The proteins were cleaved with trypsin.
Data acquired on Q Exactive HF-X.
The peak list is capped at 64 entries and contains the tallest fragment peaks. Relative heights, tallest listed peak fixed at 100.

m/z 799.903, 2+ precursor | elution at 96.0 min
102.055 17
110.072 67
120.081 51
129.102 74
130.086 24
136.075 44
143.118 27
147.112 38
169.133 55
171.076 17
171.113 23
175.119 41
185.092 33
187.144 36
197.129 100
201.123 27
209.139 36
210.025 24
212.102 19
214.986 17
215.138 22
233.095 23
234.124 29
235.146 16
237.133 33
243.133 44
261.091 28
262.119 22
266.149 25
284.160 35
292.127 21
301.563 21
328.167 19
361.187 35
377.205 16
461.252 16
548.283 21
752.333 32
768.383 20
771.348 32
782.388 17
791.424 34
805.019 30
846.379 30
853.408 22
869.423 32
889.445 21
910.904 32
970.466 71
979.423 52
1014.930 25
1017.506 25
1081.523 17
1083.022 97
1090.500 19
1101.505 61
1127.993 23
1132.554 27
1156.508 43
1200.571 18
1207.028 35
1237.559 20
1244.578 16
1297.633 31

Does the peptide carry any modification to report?
No, nothing to report.

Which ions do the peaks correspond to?
y1 147.11; y3 377.21; y6 768.38; y7 869.42; y8 970.47; y9 1101.51; y10 1200.57; y11 1297.63; b2 215.14; y1-H2O 129.10; y1-NH3 130.09; b2-H2O 197.13; b3-H2O 284.16; a2 187.14; internal-PVM 328.17; imm E 102.06; imm Y 136.08

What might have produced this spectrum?
LTSPVMTTYLDTEK
Conf.: very strong

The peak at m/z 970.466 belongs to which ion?
mz=970.466; ion=y8; description=the last 8 residues (TTYLDTEK), charge 1+

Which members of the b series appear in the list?
b2.